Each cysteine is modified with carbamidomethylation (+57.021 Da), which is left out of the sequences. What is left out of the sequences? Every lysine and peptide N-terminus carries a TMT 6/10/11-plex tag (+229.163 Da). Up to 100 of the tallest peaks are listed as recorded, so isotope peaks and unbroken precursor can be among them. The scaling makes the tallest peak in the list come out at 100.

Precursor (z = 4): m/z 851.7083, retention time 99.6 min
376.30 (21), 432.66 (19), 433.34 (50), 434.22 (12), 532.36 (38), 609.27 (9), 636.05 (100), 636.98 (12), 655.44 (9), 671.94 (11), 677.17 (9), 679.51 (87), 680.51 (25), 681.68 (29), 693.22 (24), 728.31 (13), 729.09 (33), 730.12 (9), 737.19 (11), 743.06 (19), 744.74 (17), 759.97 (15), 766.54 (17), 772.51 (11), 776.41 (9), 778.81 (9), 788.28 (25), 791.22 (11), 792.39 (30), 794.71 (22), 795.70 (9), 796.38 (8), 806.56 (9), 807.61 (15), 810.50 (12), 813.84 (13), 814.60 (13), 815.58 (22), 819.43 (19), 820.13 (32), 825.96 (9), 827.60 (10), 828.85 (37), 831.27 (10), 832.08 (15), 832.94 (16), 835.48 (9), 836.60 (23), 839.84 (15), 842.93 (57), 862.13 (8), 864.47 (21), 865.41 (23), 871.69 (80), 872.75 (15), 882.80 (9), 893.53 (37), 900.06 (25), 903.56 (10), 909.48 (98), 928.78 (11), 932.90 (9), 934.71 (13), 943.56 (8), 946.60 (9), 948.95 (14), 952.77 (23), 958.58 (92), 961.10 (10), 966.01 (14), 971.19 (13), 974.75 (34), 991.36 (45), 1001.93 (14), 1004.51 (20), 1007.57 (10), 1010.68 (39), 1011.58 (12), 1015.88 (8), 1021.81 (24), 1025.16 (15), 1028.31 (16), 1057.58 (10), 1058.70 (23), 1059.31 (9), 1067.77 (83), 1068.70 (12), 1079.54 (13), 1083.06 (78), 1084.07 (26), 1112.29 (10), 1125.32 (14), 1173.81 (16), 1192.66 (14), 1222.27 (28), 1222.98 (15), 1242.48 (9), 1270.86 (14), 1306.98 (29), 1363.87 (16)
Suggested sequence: none found

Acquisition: organism=Homo sapiens. Experimental condition: fraction: 18. Protease: trypsin. Tandem mass spectra were obtained on Orbitrap Fusion Lumos by means of CID fragmentation. Fragments were measured at unit resolution, so match them within 0.5 m/z.